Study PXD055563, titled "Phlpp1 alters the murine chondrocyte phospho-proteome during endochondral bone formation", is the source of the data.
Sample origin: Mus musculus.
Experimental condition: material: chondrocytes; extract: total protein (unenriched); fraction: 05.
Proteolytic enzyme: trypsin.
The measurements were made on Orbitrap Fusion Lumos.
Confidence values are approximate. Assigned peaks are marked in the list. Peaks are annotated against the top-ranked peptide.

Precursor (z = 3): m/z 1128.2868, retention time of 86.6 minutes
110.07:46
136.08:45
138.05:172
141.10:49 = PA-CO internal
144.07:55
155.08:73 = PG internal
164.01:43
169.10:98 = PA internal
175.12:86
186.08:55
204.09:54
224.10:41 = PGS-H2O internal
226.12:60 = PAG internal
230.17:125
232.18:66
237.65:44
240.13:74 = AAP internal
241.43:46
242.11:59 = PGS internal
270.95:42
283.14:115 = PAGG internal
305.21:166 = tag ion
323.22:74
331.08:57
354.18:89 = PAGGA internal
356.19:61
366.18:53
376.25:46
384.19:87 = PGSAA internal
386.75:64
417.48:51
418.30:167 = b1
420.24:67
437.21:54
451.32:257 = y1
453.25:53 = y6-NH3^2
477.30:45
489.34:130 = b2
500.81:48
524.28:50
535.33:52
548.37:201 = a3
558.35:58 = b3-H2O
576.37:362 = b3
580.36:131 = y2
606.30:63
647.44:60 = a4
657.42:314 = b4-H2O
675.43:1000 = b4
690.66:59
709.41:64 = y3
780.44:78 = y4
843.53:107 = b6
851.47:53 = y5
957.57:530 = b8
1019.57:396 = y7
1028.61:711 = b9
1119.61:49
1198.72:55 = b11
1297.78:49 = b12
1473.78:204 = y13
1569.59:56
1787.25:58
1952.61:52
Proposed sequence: [+304.2071]-LASVPAGGAVAVSAAPGSAAPAAGSAPAAAEEK[+304.2071] (prob. 99%)
Chemical formula: C135[13C]14H246N36[15N]4O48 | Monoisotopic mass: 3381.8389 Da | Bond coverage: 16 of 32 | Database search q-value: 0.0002 | Measured neutral mass: 3381.839 Da | Residues whose order the peaks leave open: P5-A6, V10-A11, S13-A20, P21-A26, P27-A28